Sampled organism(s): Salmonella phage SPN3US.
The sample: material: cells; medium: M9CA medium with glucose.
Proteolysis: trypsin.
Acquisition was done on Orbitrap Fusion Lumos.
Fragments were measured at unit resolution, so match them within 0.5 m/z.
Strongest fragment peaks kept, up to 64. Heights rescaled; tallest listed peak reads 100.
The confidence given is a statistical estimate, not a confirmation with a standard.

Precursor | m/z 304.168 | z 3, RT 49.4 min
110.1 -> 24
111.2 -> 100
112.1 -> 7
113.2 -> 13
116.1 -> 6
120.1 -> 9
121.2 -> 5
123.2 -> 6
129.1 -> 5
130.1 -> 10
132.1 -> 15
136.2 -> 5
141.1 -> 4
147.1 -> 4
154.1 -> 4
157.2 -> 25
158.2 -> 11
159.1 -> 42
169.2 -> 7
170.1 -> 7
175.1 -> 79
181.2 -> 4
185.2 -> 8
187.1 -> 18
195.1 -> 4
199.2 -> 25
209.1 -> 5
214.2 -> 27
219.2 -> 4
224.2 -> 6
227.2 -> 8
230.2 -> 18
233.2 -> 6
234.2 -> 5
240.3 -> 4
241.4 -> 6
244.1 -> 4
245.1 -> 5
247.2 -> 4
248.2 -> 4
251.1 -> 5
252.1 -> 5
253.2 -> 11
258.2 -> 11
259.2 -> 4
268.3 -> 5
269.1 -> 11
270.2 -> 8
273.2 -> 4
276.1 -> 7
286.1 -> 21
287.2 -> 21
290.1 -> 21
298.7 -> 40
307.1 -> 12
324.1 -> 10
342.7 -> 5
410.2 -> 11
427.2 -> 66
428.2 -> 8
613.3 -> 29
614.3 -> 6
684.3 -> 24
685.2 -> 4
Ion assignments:
ion	m/z
y_1+	175.1
y_2+	290.1
y_3+	427.2
y_3++	214.2
y_4+	613.3
y_4++	307.1
y_5+	684.3
y_5++	342.7
b_2+	227.2
y_1-H2O+	157.2
y_3-NH3+	410.2
b_2-H2O+	209.1
a_2+	199.2
imm. H	110.1
imm. W	159.1
y_3+ 13C	428.2
y_4+ 13C	614.3
y_5+ 13C	685.2
Possible identities:
  LLAWHDR (0.99)
Mods: none | Molecular formula: C42H63N13O10 | Intensity explained: 47%